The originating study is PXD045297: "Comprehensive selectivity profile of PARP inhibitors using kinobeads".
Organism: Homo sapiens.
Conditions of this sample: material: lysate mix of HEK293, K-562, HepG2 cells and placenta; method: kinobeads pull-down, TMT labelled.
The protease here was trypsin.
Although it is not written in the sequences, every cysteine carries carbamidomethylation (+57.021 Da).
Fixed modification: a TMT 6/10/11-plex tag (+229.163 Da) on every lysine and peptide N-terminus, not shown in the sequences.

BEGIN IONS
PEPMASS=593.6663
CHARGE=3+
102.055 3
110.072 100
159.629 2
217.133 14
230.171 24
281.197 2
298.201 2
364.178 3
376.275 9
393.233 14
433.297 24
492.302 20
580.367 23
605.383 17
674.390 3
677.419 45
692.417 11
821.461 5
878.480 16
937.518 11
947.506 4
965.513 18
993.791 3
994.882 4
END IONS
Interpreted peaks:
ion	m/z
y1+	376.28
y2+	433.30
y3+	580.37
y4+	677.42
b1+	393.23
b2+	492.30
b3+	605.38
b4+	692.42
b5+	821.46
b6+	878.48
b7+	965.51
b7-H2O+	947.51
a7+	937.52
imm(E)	102.06
imm(H)	110.07
whole tag	230.17
Peptide call: YVISEGSHPFGK
Estimated confidence: 0.99
PTMs: only the fixed ones | Chemical formula: C77[13C]8H129N17[15N]2O22 | Monoisotopic mass: 1777.9769 Da | Precursor mass error: +0.1 ppm | Explained intensity: 91% | Backbone bonds with an ion: 11 of 11 | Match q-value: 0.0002 | From protein: Serine/threonine-protein kinase/endoribonuclease IRE1 (ERN1, O75460) | Position in protein: 766-777 | Taxon: Homo sapiens | Observed mass: 1777.977 Da | Peptide ends: one end was not made by the enzyme